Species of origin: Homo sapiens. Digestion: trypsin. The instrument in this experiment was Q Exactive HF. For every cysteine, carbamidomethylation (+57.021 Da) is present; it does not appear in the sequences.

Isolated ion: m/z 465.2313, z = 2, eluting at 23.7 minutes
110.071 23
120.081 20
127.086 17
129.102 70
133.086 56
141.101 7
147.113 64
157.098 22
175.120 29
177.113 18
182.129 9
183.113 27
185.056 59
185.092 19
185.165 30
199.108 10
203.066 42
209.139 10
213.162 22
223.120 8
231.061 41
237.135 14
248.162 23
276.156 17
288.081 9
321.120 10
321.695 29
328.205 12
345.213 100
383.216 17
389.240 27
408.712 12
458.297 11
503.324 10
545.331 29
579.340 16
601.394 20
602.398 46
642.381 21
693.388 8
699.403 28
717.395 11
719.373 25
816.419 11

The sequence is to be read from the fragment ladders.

The precursor at m/z 465.2313, charge 2+, has a neutral mass of 928.448 Da.

y ions in order from the C-terminus, measured from water plus a proton (19.018):
y1 147.113: +128.095 = K
y2 248.162: +101.049 = T
y3 345.213: +97.051 = P
y4 458.297: +113.084 = L/I
y5 545.331: +87.034 = S
y6 642.381: +97.050 = P
y7 699.403: +57.022 = G
Subtract the last y ion from the whole peptide (MH+): 230.05 = a gap consistent with D + D

b ladder from the N-terminus, baseline proton = 1.007:
b2 231.061: +230.054 = a gap consistent with D + D
b3 288.081: +57.020 = G

Sequence with mass gaps: [gap 230.054]GPSLPTK. Leu and Ile weigh the same, so both are written L.

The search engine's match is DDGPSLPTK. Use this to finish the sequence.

230.054 = DD (calculated 230.054)
The peptide's calculated mass is 928.450 Da.

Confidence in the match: high
Peak labels:
| m/z | ion |
|---|---|
| 129.102 | y1-H2O |
| 147.113 | y1 |
| 203.066 | a2 |
| 231.061 | b2 |
| 248.162 | y2 |
| 288.081 | b3 |
| 321.695 | y6++ |
| 345.213 | y3 |
| 458.297 | y4 |
| 545.331 | y5 |
| 642.381 | y6 |
| 699.403 | y7 |